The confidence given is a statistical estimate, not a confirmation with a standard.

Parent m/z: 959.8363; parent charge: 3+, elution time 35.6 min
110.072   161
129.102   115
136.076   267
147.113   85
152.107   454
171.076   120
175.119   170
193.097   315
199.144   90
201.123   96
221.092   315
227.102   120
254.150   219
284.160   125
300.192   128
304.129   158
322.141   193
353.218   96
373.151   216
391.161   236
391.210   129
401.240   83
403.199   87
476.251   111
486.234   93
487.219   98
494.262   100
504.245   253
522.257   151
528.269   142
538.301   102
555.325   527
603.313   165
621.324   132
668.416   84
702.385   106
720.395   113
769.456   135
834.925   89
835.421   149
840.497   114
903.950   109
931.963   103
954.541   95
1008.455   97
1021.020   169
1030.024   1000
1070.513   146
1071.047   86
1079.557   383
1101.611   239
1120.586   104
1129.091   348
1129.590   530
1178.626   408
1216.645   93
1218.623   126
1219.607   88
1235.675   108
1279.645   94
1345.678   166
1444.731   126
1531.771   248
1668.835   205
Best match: GYTSLVVVPVGHHSVEDFNATLPK(+68.03)SR
Estimated probability: 99%
Alternative assignments: none
Elemental formula: C130H201N35O39; Error: +1.7 ppm; Explained intensity: 81%; Measured neutral mass: 2876.487 Da
Assigned peaks: imm(H) at 110.07, imm(Y) at 136.08, y1 at 175.12, a2 at 193.10, int(VV) at 199.14, int(SL) at 201.12, b2 at 221.09, int(PVG) at 254.15, int(K(+68.03)S) at 284.16, int(SLV) at 300.19, b3-18 at 304.13, b3 at 322.14, int(VPVG) at 353.22, b4-18 at 391.16, int(PVGH) at 391.21, int(TSLV) at 401.24, a5 at 494.26, b5-18 at 504.25, b5 at 522.26, int(PVGHH) at 528.27, y4-17 at 538.30, y4 at 555.33, b6-18 at 603.31, b6 at 621.32, y5 at 668.42, b7-18 at 702.39, b7 at 720.40, y6 at 769.46, y14^2 at 834.93, y14^2 iso1 at 835.42, y7 at 840.50, y16^2 at 931.96, y8 at 954.54, y18-18^2 at 1021.02, y18^2 at 1030.02, y19-17^2 at 1071.05, y19^2 at 1079.56, y9 at 1101.61, y20-17^2 at 1120.59, y20^2 at 1129.09, y20^2 iso1 at 1129.59, y21^2 at 1178.63, y10 at 1216.65, y11 at 1345.68, y12 at 1444.73, y13 at 1531.77, y14 at 1668.84

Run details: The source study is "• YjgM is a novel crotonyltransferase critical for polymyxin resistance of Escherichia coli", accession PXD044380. Sample source (organism): Escherichia coli. The sample: material: whole-cell protein; genotype: wild type; extract: crotonyl-lysine peptide enrichment. The digesting enzyme was trypsin. Instrument: Q Exactive; fragmentation: HCD.